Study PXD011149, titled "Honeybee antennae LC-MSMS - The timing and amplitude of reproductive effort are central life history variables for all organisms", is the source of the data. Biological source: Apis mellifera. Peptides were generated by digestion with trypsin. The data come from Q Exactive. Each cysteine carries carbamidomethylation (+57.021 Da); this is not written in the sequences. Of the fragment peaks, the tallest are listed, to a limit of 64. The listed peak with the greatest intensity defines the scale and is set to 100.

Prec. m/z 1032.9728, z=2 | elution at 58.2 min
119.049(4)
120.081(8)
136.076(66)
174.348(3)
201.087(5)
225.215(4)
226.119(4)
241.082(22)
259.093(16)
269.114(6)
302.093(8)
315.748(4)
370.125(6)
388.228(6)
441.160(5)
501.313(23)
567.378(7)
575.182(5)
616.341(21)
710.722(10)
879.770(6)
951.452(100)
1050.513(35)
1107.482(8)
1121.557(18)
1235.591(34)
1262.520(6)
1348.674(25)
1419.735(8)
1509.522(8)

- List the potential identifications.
  EEEEEALNAVGYDDIGGVR (confidence 0.99)

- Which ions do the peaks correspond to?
  imm Y 136.076, int(EA) 201.087, b2-H2O 241.082, b2 259.093, b3-H2O 370.125, y4 388.228, y5 501.313, y6 616.341, y9 951.452, y10 1050.513, y11 1121.557, y12 1235.591, y13 1348.674, y14 1419.735

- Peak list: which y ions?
  y4, y5, y6, y9, y10, y11, y12, y13 and y14.

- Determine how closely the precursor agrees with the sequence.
  The error is +1.3 ppm, given a calculated m/z of 1032.9715.

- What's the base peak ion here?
  Identity of m/z 951.452: y9 - the last 9 residues (GYDDIGGVR), charge 1+.